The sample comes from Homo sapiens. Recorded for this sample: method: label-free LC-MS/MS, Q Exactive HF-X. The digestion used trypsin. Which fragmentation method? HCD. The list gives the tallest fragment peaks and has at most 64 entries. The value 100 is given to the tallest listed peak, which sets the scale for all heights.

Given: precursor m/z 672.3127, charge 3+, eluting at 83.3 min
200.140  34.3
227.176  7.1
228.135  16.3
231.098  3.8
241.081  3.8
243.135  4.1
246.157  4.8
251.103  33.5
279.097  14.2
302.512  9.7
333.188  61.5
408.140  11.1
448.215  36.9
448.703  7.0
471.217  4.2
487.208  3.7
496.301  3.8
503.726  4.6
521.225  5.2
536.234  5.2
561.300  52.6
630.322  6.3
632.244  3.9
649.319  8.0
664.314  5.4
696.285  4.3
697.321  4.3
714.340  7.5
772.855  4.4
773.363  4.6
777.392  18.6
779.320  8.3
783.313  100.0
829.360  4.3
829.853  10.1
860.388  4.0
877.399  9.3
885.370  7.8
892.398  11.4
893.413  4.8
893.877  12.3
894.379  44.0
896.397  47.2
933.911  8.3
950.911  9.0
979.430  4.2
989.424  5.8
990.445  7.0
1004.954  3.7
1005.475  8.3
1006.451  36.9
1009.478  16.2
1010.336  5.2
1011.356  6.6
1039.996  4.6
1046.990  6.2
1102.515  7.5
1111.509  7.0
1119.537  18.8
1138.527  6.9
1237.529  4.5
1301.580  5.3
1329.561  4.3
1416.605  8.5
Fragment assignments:
  200.14 a2
  227.18 LL internal
  228.14 b2
  243.14 EL internal
  251.10 DY-CO internal
  279.10 DY internal
  333.19 y3
  408.14 DYE internal
  448.22 y4
  448.70 y7^2
  471.22 b4
  503.73 b8^2
  521.23 DYEL internal
  536.23 EKDY internal
  561.30 y5
  697.32 b6-NH3
  714.34 b6
  772.86 y12^2
  773.36 y12^2 iso1
  783.31 y6
  860.39 b7-NH3
  877.40 b7
  896.40 y7
  989.42 b8-NH3
  1006.45 b8
  1009.48 y8
  1102.52 b9-NH3
  1119.54 b9
  1138.53 y9
  1301.58 y10
  1416.61 y11
Possible peptides:
- NLNEKDYELLC(cys)LDGTR - high
Precursor error: +1.3 ppm; Share of listed intensity explained: 69%; Bonds covered: 11 of 15; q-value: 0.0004; Protein match: Serotransferrin (TF, P02787); Residues the ladder does not order: N1-L2, N3-E4, G14-R16